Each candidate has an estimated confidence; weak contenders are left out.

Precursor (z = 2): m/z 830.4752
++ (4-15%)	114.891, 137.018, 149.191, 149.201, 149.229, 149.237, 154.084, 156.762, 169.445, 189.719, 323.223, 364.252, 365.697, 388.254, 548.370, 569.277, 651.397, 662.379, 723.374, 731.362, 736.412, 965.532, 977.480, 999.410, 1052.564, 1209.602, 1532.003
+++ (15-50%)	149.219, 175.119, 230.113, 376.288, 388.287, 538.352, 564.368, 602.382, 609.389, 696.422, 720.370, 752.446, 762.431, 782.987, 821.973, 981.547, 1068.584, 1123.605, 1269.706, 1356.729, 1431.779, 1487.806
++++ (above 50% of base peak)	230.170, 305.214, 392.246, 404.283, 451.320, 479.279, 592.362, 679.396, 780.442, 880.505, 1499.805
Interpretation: [TMTpro]-SSLSTPSSASK[TMTpro]
Certainty: firm, 99%
Modified residues: a TMTpro tag on the N-terminus and a TMTpro tag on K11; Theoretical neutral mass: 1658.9336 Da; Precursor mass error: +1.3 ppm; Cleavages seen: 9 of 10; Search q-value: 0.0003; Stretches of unproven order: P6-S7
Peak identities: 305.214 [cleaved tag]; 364.252 [a1+]; 392.246 [b1+]; 451.320 [y1+]; 479.279 [b2+]; 538.352 [y2+]; 564.368 [a3+]; 592.362 [b3+]; 609.389 [y3+]; 651.397 [a4+]; 679.396 [b4+]; 696.422 [y4+]; 752.446 [a5+]; 762.431 [b5-H2O+]; 780.442 [b5+]; 880.505 [y6+]; 981.547 [y7+]; 1068.584 [y8+]

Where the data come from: This one is from Mus musculus. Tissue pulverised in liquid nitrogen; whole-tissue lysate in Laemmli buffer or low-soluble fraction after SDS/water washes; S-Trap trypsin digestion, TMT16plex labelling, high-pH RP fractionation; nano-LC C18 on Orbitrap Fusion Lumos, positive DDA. Recorded for this sample: strain: C57BL/6J; genotype: wild type; mixed in run: ages 6, 15, 24 and 30 months. Enzymatic digestion was performed using trypsin. Measured on Orbitrap Fusion Lumos.